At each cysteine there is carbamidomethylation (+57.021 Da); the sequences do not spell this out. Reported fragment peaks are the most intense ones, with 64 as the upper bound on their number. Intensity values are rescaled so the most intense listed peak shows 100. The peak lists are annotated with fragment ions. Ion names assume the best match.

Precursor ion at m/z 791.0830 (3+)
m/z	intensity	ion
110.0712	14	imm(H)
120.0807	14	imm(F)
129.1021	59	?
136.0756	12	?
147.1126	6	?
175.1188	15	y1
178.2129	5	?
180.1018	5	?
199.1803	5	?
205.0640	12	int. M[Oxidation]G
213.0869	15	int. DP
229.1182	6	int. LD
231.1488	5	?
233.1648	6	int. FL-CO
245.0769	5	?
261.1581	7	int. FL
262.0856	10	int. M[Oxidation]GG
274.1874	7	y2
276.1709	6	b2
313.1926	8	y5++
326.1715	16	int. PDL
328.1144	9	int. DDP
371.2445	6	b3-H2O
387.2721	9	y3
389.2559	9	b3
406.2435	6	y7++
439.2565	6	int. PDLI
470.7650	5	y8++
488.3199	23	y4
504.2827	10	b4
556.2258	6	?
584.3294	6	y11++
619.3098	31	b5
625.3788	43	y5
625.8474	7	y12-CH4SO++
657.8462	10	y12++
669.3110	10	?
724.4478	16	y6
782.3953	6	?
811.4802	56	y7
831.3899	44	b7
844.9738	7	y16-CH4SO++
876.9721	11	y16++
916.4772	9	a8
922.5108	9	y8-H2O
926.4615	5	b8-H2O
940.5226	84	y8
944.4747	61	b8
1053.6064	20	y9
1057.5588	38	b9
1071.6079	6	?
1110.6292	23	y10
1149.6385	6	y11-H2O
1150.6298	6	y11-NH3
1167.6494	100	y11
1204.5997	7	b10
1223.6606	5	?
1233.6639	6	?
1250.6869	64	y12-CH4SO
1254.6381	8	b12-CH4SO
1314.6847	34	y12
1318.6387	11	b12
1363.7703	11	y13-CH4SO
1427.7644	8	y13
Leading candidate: KFLDDPDLIM[Oxidation]GGIESVHTLVR (prob. 0.99)
Molecular formula: C105H171N27O33S | Calculated mass: 2370.2253 Da | Intensity explained: 87% | Cleavages seen: 18 of 20 | Neutral mass: 2370.227 Da | Order not fixed by the main ion series: K1-F2, P6-D7

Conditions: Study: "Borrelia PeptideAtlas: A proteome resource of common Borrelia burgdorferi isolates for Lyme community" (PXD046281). The sample was prepared from Borreliella burgdorferi. Conditions of this sample: run type: fraction series; strain: B31-5A4; extract: total proteome, high pH reversed-phase fractionation; fraction: fraction 8.